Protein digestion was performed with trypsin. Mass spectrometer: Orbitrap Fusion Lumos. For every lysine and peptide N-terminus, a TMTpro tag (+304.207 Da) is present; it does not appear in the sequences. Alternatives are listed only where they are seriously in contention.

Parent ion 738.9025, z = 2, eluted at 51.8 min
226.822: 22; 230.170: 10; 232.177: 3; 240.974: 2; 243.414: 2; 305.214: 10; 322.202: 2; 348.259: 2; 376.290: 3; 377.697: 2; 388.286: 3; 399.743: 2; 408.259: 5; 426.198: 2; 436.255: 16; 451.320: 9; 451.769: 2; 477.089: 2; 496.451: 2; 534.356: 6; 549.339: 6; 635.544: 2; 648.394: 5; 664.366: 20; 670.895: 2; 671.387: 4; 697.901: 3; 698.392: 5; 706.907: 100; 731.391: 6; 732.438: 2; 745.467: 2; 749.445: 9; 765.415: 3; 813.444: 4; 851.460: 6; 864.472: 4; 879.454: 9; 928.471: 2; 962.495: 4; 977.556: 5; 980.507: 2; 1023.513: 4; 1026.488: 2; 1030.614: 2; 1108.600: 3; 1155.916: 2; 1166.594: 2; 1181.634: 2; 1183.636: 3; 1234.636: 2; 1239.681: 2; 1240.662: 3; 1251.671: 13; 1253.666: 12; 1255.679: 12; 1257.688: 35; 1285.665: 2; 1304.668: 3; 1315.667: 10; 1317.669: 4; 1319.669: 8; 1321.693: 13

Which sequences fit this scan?
#1 MLDTNM(ox)K 99%

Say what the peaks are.
whole tag	305.214
a1	408.259
b1	436.255
y1	451.320
y2-CH4SO	534.356
b2	549.339
b3	664.366
precursor-CH4SO++	706.907
y4-CH4SO	749.445
b4	765.415
y4	813.444
a5	851.460
y5-CH4SO	864.472
b5	879.454
y5	928.471
b6-CH4SO	962.495
y6-CH4SO	977.556
b6	1026.488

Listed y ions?
y1, y4 and y5.

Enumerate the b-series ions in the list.
b1, b2, b3, b4, b5 and b6.

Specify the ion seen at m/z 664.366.
m/z 664.366 is identified as b3, representing the first 3 residues (MLD), charge 1+.